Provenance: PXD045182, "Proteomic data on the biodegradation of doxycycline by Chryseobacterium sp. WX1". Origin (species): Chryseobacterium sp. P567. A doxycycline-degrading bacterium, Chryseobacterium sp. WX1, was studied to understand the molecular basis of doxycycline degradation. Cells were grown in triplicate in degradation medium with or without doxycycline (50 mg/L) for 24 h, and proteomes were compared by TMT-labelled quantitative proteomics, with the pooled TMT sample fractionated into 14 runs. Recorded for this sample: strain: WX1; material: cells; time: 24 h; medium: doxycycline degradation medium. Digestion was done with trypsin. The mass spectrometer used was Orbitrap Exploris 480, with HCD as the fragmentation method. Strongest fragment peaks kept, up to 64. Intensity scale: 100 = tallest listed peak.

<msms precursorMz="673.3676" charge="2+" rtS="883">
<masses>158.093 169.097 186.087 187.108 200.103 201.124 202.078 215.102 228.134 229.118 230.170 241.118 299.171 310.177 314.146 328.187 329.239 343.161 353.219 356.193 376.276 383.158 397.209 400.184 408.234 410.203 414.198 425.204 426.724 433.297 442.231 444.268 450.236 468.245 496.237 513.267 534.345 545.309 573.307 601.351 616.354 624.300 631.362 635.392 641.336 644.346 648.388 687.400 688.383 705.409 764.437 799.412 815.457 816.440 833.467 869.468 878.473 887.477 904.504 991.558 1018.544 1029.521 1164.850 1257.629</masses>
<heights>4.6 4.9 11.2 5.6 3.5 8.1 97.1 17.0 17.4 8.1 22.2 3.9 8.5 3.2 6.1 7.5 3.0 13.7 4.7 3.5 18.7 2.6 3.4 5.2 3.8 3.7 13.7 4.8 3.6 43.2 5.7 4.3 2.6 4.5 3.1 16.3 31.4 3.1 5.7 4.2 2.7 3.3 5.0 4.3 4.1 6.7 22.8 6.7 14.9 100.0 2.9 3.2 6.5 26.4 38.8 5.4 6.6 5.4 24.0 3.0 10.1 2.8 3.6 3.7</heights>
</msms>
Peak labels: {"int. NA-CO": 158.093, "int. NA": 186.087, "a2": 187.108, "int. AQ": 200.103, "int. DL-CO": 201.124, "b2": 215.102, "int. LN": 228.134, "int. DL": 229.118, "whole tag": 230.170, "int. LNA": 299.171, "b3-H2O": 310.177, "int. NAQ": 314.146, "b3": 328.187, "int. DLN": 343.161, "y1": 376.276, "y6-H2O^2+": 408.234, "int. DLNA": 414.198, "b4-NH3": 425.204, "y2": 433.297, "b4": 442.231, "b5-NH3": 496.237, "b5": 513.267, "y3": 534.345, "b6-NH3": 624.300, "y4-NH3": 631.362, "y4": 648.388, "y5-H2O": 687.400, "y5-NH3": 688.383, "y5": 705.409, "y6-H2O": 815.457, "y6-NH3": 816.440, "y6": 833.467, "y7-NH3": 887.477, "y7": 904.504, "y8": 1018.544}
Proposed sequence: VDLNAQGNTGK[TMT6plex], 0.99
Error: +0.5 ppm
Share of listed intensity explained: 72%
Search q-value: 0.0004
Source protein: DUF3857 domain-containing protein (EU348_06140, A0A411DK98)
Protein positions: 440-450
Precursor neutral mass: 1344.721 Da
Stretches of unproven order: V1-D2